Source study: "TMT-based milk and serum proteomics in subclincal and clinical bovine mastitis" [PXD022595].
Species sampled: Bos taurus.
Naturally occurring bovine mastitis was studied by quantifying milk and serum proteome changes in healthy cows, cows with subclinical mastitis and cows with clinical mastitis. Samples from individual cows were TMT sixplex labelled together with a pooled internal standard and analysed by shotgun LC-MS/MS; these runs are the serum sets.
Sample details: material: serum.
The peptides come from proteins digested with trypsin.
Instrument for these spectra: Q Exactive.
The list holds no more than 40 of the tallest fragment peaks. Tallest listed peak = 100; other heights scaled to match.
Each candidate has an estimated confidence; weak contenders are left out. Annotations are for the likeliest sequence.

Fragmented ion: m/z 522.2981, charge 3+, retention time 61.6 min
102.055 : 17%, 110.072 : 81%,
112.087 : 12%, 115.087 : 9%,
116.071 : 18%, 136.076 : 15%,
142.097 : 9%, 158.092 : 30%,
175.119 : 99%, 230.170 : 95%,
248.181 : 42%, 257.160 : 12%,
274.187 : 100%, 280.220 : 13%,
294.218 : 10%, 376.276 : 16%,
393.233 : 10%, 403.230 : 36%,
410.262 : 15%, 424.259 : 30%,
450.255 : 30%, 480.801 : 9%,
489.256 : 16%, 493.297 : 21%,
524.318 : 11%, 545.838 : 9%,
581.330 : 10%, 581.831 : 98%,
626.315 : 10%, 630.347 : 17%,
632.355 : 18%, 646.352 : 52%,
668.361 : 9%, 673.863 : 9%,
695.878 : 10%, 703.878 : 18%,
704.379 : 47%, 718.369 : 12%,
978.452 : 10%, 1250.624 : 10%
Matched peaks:
| m/z | ion |
|---|---|
| 175.12 | y1 +R |
| 274.19 | y2 +V |
| 403.23 | y3 +E |
| 718.37 | y6 +LSD |
| 978.45 | y8 +ME |
| 294.22 | b1++ +[TMT6plex]-K[TMT6plex] |
| 424.26 | b3++ +ME |
| 480.80 | b4++ +L |
| 524.32 | b5++ +S |
| 581.83 | b6++ +D |
| 646.35 | b7++ +E |
| 158.09 | y1-NH3 |
| 257.16 | y2-NH3 |
| 102.06 | immonium E |
| 112.09 | immonium R-NH3 |
| 230.17 | intact tag |
Interpretation: [TMT6plex]-K[TMT6plex]MELSDEVR
Confidence in the match: 99%
Elemental formula: C61[13C]8H119N15[15N]2O21S; Precursor mass error: +1.8 ppm; Explained intensity: 58%; Cleavages seen: 7 of 8; Protein match: Apolipoprotein B (APOB, E1BNR0); Position in protein: 530-538; Taxon: Bos taurus; Neutral mass: 1563.872 Da; Residues the ladder does not order: M2-E3